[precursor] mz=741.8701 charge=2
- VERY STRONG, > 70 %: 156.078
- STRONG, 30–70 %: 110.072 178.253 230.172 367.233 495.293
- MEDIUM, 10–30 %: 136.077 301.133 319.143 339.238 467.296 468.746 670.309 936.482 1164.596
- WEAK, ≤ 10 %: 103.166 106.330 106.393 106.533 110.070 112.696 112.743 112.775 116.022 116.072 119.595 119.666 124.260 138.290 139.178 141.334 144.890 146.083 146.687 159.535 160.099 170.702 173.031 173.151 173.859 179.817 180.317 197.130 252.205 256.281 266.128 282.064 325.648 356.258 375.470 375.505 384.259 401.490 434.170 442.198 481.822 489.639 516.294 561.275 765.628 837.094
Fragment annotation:
  156.08 y1
  110.07 immonium H
  495.29 b2
  230.17 intact tag
  367.23 b1
  1164.60 b9
  936.48 b7
  136.08 immonium Y
  301.13 y2-H2O
  339.24 a1
  467.30 a2
  319.14 y2
  468.75 b7^2
  442.20 internal PGTGE
  434.17 y3
Potential peptides: {"[TMT6plex]-HQPGTGEIDYH": "firm"}
Mods: a TMT 6/10/11-plex tag on the N-terminus
Error: +10.4 ppm
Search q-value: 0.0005
Source protein: Hydroxypyruvate isomerase (Dhaf_1174, B8G117)
Position in protein: 216-226
Organism: Desulfitobacterium hafniense
Cleavage: one end was not made by the enzyme
Residues whose order the peaks leave open: P3-E7

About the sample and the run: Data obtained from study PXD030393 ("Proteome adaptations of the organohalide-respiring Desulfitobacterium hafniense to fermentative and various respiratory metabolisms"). In terms of species, the sample is from Desulfitobacterium hafniense DCB-2. Sample details: strain: DCB-2; material: cells; extract: OFF-Gel peptide fraction; fraction: 05. Protease used: trypsin. MS/MS on Orbitrap Fusion Lumos, fragmentation by HCD.